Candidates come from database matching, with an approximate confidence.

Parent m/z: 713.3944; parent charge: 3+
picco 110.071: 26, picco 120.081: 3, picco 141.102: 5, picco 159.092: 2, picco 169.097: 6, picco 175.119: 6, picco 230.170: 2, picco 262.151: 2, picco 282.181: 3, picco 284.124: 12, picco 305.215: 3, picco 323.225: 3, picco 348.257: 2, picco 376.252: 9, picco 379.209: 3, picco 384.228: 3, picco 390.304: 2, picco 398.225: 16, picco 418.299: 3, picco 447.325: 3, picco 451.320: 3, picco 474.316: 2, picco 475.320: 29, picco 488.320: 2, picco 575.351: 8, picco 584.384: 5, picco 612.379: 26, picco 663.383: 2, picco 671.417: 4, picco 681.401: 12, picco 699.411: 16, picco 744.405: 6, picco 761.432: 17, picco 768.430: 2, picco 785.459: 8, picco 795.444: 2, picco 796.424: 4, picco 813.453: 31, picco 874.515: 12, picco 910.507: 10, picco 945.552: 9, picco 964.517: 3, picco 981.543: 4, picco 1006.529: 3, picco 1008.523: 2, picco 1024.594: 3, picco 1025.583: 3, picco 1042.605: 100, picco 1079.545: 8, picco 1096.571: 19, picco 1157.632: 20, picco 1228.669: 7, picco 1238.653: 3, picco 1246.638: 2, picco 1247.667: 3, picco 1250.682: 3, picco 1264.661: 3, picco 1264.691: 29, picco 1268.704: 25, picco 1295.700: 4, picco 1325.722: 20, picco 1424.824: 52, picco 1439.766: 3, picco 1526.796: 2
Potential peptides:
1) (tmtpro)-AVHSNPADPALWSLLSR: firm
Modifications: a TMTpro tag on the N-terminus; Calculated monoisotopic mass: 2137.1605 Da; Matched intensity: 76%; Cleavages seen: 15 of 16; Protein match: SKI3 subunit of superkiller complex (Skic3, D3ZL50); Residues: 1184-1200; Species: Rattus norvegicus; Residues the ladder does not order: none
Annotation: 1042.605: y9+, 813.453: b5+, 475.320: b2+, 612.379: b3+, 110.071: imm. H, 1325.722: y12+, 1157.632: y10+, 1096.571: b8+, 761.432: y6+, 398.225: b5-H2O++, 699.411: b4+, 284.124: internal PAD, 874.515: y7+, 681.401: b4-H2O+, 910.507: b6+, 376.252: b1+, 945.552: y8+, 575.351: y5+, 1079.545: b8-NH3+, 785.459: a5+, 1228.669: y11+, 744.405: y6-NH3+, 175.119: y1+, 169.097: internal PA, 584.384: a3+, 141.102: internal PA-CO, 671.417: a4+, 981.543: b7+, 796.424: b5-NH3+, 1439.766: y13+, 305.215: intact tag, 964.517: b7-NH3+, 1264.661: b10+, 1025.583: y9-NH3+, 1024.594: y9-H2O+, 447.325: a2+, 282.181: internal PAL, 159.092: imm. W, 1526.796: y14+, 348.257: a1+, 795.444: b5-H2O+, 488.320: y4+, 262.151: y2+

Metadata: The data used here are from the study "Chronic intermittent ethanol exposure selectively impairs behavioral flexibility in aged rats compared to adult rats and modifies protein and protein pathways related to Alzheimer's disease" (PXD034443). The sample derives from Rattus norvegicus. Conditions of this sample: material: hippocampus; time: aged (70 weeks old at start); tmt mix: ethanol gavage and water gavage rats; fraction: 10. The proteins underwent trypsin digestion. The instrument was Q Exactive HF.